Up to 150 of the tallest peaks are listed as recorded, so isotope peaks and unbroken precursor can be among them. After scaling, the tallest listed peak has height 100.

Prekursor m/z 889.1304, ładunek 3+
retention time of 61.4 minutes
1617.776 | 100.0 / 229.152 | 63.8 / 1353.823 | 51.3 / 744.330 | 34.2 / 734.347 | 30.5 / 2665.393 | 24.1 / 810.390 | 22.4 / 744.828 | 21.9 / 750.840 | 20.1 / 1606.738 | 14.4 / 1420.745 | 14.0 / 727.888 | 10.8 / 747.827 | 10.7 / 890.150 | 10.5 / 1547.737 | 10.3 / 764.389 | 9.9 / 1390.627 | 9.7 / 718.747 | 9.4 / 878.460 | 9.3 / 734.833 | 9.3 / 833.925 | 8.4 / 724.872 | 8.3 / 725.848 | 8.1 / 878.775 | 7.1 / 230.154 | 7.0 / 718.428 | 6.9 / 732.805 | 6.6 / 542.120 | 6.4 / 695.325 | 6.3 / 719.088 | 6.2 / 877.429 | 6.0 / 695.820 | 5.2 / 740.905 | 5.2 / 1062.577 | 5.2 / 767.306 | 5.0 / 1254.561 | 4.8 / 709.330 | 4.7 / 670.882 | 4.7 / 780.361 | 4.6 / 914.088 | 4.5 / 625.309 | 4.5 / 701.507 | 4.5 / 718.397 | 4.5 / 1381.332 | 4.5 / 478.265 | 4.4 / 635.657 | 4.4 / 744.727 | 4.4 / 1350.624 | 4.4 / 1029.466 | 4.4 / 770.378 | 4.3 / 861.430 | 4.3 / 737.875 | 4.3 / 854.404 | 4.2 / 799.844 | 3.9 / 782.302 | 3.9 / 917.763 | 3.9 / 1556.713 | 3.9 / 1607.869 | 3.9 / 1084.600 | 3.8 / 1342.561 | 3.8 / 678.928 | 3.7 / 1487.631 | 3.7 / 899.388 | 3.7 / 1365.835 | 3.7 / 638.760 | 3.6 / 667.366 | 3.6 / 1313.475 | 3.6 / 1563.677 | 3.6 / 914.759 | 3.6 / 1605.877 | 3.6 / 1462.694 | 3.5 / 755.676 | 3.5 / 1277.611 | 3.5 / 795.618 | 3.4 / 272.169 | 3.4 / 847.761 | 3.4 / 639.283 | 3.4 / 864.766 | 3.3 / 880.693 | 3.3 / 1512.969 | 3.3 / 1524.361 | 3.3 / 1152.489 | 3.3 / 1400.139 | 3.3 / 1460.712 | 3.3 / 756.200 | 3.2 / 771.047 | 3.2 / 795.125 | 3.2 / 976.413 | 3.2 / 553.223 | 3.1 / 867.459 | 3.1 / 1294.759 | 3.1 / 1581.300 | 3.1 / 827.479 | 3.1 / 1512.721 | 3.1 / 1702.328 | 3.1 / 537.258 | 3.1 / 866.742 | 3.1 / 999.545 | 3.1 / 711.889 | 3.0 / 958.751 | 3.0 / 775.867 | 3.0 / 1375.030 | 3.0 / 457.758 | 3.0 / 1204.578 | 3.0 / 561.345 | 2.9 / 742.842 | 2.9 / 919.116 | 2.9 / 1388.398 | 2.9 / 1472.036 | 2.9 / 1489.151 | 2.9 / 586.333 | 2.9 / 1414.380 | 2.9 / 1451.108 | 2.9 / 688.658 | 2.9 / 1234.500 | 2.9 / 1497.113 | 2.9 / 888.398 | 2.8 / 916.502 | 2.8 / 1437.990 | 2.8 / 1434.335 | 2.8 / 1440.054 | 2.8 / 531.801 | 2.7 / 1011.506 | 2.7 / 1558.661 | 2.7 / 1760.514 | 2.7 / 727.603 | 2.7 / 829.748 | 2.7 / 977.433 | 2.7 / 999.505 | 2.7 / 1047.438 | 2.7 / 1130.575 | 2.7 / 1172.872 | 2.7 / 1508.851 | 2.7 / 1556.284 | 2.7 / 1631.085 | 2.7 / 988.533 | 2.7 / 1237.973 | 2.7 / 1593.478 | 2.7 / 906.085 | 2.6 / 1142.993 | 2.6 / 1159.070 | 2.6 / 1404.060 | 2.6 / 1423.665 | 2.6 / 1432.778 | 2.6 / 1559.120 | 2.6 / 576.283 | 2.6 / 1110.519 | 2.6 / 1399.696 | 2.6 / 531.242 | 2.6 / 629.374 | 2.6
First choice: NGSITIVGAVSPPGGDISEPVSQNTLR, 0.60; or none of these, 0.40
Peaks accounted for:
2665.393 precursor
833.925 y16^2+
877.429 y17^2+
718.397 y6
667.366 b7-H2O
999.545 b11
457.758 y8^2+
1130.575 y10

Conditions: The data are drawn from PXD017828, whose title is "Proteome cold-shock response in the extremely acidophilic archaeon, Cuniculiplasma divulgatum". This one is from Cuniculiplasma divulgatum. The study asks how the acidophilic archaeon Cuniculiplasma divulgatum responds to a short cold shock. Triplicate exponential cultures grown at 37 °C were split; one half was placed at 0 °C for 3 h while the other half stayed at 37 °C, and intracellular proteomes were compared by label-free quantification. Sample conditions: strain: S5 (JCM 30642T); material: cells; medium: modified DSMZ medium 88. Proteins were cut into peptides with trypsin.